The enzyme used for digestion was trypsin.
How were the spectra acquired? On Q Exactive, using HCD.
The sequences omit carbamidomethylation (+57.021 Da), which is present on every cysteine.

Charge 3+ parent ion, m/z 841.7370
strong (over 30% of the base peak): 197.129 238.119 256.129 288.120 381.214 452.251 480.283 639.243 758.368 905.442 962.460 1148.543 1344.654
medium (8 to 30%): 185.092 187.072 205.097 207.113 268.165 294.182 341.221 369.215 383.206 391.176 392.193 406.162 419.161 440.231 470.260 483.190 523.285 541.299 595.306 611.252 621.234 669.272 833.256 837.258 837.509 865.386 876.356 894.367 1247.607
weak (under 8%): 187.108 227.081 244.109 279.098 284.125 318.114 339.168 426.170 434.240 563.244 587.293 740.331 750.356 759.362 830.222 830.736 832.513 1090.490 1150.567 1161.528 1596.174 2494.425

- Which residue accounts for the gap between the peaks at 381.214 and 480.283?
  A residue mass of 99.068, that of valine (V), matches the observed gap of 99.069.

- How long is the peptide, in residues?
  The peptide has 23 residues.

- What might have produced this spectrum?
  TGEMGYPSALTAPVWGFYDVSFK
Match probability: 99%

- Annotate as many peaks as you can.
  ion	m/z
internal-PS	185.09
internal-GE	187.07
internal-VS	187.11
internal-PV	197.13
internal-GF	205.10
internal-PSA-H2O	238.12
internal-WG	244.11
internal-PSA	256.13
internal-APV	268.17
internal-YD	279.10
b3	288.12
y2	294.18
internal-GEM	318.11
internal-PSAL	369.22
y3	381.21
internal-PVW	383.21
internal-WGF	391.18
b4	419.16
internal-FYD	426.17
internal-PVWG	440.23
internal-PSALT	470.26
y4	480.28
internal-GFYD	483.19
internal-PSALTA	541.30
y5	595.31
a6	611.25
b6-H2O	621.23
b6	639.24
y13-NH3++	750.36
y6	758.37
b9-H2O	876.36
b9	894.37
y7	905.44
y8	962.46
b11-H2O	1090.49
y9	1148.54
b12-H2O	1161.53
y10	1247.61
y11	1344.65

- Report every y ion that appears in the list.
  y2, y3, y4, y5, y6, y7, y8, y9, y10 and y11.